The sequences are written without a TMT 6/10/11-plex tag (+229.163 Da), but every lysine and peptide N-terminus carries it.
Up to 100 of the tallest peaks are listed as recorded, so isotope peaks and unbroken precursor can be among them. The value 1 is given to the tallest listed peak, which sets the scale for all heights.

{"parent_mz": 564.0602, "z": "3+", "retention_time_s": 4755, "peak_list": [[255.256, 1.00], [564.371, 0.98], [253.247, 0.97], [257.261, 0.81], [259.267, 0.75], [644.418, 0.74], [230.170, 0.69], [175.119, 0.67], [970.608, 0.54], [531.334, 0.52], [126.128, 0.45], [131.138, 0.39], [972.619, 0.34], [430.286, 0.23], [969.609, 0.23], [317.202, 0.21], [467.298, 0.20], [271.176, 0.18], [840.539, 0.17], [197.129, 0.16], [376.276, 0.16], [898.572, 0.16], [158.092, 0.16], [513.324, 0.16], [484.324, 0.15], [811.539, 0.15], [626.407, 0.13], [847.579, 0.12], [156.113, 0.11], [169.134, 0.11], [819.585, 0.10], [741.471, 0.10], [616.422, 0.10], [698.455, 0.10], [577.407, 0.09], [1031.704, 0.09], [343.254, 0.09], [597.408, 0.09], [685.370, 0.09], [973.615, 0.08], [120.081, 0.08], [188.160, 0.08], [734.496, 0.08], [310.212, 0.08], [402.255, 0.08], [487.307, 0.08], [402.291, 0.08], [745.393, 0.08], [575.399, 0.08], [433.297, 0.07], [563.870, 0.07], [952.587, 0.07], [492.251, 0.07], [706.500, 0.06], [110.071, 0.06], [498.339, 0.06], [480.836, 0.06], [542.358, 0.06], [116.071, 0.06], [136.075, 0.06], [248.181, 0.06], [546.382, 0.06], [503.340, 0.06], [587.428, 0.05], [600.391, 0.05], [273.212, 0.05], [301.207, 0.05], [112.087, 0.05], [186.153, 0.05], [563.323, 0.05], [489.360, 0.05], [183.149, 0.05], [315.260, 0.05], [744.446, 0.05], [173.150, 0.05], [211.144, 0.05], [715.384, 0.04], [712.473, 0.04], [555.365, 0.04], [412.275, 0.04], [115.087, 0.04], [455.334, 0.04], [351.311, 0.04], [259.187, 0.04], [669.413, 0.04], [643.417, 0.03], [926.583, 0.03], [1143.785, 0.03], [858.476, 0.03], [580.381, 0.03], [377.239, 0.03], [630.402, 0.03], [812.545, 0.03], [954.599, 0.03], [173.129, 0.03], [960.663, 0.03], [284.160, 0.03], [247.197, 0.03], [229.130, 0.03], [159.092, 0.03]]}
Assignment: KFILALLGK (confidence 90%)
Modifications: only the fixed ones | Chemical formula: C74[13C]12H147N14[15N]3O16 | Matched intensity: 16% | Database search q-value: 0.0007 | Source protein: Annexin (KIW84_056064, A0A9D4WX61) | Protein's organism: Pisum sativum | Observed mass: 1689.159 Da
Assigned peaks: 120.081 [immonium F]; 126.128 [reporter ion]; 131.138 [reporter ion]; 230.170 [whole tag]; 376.276 [y1]; 433.297 [y2]; 480.836 [b4++]; 546.382 [y3]; 587.428 [b1]; 706.500 [a2]; 734.496 [b2]; 819.585 [a3]; 847.579 [b3]; 960.663 [b4]; 1031.704 [b5]

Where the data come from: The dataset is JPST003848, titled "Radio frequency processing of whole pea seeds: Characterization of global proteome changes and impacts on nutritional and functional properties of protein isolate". The sample was taken from Lathyrus oleraceus subsp. oleraceus. Experimental condition: material: seed protein isolate. Enzymatic digestion was performed using trypsin. The peptides were measured on Q Exactive.